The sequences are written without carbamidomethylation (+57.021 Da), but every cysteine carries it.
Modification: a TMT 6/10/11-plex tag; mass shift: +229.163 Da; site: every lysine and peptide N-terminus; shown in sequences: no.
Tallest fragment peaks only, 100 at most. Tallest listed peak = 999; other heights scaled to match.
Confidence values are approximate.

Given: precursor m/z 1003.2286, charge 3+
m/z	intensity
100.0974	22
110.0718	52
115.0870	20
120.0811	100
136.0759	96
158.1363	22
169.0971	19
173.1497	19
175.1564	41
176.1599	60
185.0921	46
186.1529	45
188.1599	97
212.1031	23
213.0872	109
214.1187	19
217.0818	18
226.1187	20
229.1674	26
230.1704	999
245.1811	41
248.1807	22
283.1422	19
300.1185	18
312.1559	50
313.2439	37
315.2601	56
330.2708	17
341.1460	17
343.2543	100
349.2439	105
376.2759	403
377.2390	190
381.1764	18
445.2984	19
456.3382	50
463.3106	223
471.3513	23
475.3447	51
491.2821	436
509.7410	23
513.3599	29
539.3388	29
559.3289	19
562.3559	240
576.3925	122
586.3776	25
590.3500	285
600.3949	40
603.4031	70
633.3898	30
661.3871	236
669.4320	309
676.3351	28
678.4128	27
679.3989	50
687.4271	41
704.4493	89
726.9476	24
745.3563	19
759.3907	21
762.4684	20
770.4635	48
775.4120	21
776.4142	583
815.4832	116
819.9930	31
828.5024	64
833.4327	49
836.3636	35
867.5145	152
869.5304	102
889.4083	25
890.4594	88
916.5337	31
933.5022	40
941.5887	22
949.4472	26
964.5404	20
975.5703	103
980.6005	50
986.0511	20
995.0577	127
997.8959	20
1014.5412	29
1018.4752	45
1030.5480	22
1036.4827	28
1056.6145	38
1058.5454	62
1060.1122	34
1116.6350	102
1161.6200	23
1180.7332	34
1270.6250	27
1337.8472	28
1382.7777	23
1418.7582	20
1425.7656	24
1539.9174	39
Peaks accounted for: 376.2759 = y1, 463.3106 = y2, 576.3925 = y3, 704.4493 = y4, 867.5145 = y5, 980.6005 = y6, 1337.8472 = y7, 669.4320 = y7 2+, 726.9476 = y8 2+, 1539.9174 = y9, 770.4635 = y9 2+, 819.9930 = y10 2+, 869.5304 = y11 2+, 975.5703 = y13 2+, 1116.6350 = y17 2+, 377.2390 = b1, 491.2821 = b2, 590.3500 = b3, 661.3871 = b4, 776.4142 = b5, 833.4327 = b6, 890.4594 = b7, 1058.5454 = b9, 1270.6250 = b11, 1014.5412 = b16 2+, 445.2984 = y2-H2O, 687.4271 = y4-NH3, 759.3907 = b5-NH3, 349.2439 = a1, 562.3559 = a3, 633.3898 = a4, 1030.5480 = a9, 169.0971 = internal-PA, 185.0921 = internal-PD-CO, 212.1031 = internal-GGP, 213.0872 = internal-PD, 214.1187 = internal-NV, 226.1187 = internal-GPA, 283.1422 = internal-GGPA, 312.1559 = internal-PDV, 381.1764 = internal-PAPD, 471.3513 = internal-KI, 586.3776 = internal-DKI, 762.4684 = internal-KIYQ, 120.0811 = F immonium, 136.0759 = Y immonium, 230.1704 = whole tag
Top candidate: FNVAN(deam)GGPAPDVVSDKIYQISK [99%]
Theoretical neutral mass: 3006.6635 Da; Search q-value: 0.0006; Protein match: Phosphoglucomutase-like protein 5 (Pgm5, Q8BZF8); Protein positions: 136-157; Observed mass: 3006.664 Da

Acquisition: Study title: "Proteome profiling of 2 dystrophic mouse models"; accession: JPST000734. Sample organism: Mus musculus. The sample: strain: C57BL/6 background; material: tibialis anterior muscle; health: mixed: healthy and Duchenne muscular dystrophy models; time: 80 weeks of age; multiplexed genotypes: wild type, mdx, mdx52 (3 mice each); fraction: IEF fraction 31. Digested with trypsin. Acquisition: HCD on Q Exactive.